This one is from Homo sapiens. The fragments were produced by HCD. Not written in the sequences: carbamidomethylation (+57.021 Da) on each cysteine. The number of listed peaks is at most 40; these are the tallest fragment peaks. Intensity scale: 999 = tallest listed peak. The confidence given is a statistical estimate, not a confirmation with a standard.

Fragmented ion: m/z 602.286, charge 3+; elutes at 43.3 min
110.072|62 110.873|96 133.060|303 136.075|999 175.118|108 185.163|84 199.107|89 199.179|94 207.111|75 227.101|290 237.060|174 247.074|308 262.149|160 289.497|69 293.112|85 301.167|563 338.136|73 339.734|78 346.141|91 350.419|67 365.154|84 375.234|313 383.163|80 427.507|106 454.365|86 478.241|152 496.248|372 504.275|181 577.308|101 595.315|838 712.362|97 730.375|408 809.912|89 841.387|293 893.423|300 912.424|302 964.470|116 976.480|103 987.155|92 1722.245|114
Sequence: HSGTLVMDAYEPEISR
Confidence: near certain
Could also be: none in contention
Calculated mass: 1803.8461 Da | Intensity explained: 79% | Measured neutral mass: 1803.836 Da | Order not shown by the fragments: H1-T4, M7-D8
Fragment matches:
110.072|62 [immonium H] 110.873|96 [?] 133.060|303 [?] 136.075|999 [immonium Y] 175.118|108 [y1] 185.163|84 [?] 199.107|89 [int EP-CO] 199.179|94 [?] 207.111|75 [?] 227.101|290 [int EP] 237.060|174 [?] 247.074|308 [int MD] 262.149|160 [y2] 289.497|69 [?] 293.112|85 [int YE] 301.167|563 [y5^2] 338.136|73 [?] 339.734|78 [?] 346.141|91 [int VMD] 350.419|67 [?] 365.154|84 [b4-H2O] 375.234|313 [y3] 383.163|80 [b4] 427.507|106 [?] 454.365|86 [?] 478.241|152 [b5-H2O] 496.248|372 [b5] 504.275|181 [y4] 577.308|101 [b6-H2O] 595.315|838 [b6] 712.362|97 [y6-H2O] 730.375|408 [y6] 809.912|89 [?] 841.387|293 [b8] 893.423|300 [y7] 912.424|302 [b9] 964.470|116 [y8] 976.480|103 [?] 987.155|92 [?] 1722.245|114 [?]